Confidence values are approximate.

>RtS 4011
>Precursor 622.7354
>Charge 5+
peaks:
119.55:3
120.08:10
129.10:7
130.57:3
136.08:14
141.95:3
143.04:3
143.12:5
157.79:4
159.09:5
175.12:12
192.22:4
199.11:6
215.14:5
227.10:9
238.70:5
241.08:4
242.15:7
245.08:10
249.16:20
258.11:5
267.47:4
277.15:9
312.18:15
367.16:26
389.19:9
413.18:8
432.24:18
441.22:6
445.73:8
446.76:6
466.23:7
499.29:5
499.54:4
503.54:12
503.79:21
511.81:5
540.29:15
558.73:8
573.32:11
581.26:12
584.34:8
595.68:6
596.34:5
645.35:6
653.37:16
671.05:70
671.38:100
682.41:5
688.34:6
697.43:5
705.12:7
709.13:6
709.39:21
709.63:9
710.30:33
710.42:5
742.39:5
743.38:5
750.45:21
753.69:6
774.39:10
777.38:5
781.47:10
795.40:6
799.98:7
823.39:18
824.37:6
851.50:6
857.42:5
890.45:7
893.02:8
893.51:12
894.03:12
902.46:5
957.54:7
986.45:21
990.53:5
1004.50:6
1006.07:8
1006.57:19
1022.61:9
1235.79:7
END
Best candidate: LYPPGDVDEIPEWVHQLVIQKLVEHR
Match confidence: 99%
Formula: C144H221N37O40; Monoisotopic mass: 3108.6397 Da; Share of listed intensity explained: 53%; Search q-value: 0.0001; Species: Homo sapiens
Ions assigned: y1 +R = 175.12; y2 +H = 312.18; y3 +E = 441.22; y4 +V = 540.29; y5 +L = 653.37; y6 +K = 781.47; y8 +IQ = 1022.61; y8 2+ = 511.81; y12 2+ = 750.45; y13 2+ +V = 799.98; y14 2+ +W = 893.02; y14 3+ = 595.68; y15 2+ +E = 957.54; y16 2+ +P = 1006.07; y16 3+ = 671.05; b2 +LY = 277.15; b9 = 986.45; y7-NH3 2+ = 446.76; a2 = 249.16; int(PPGD) = 367.16; int(PEW) = 413.18; int(PPGDV) = 466.23; int(PPGDVD) = 581.26; imm(Y) = 136.08; imm(W) = 159.09; y16 3+ isotope = 671.38; y14 2+ isotope = 893.51; y16 2+ isotope = 1006.57
Probably co-isolated: TQQLLLATLQEAATTQENVAWR, charge 4, m/z 622.08; its peaks: y3 = 432.24; b5 = 584.34; y5 = 645.35; y6 = 774.39

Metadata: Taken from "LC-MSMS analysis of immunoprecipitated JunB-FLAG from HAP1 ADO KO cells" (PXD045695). Sample source (organism): Homo sapiens. Protein digestion was performed with trypsin. These are HCD spectra acquired on Orbitrap Eclipse.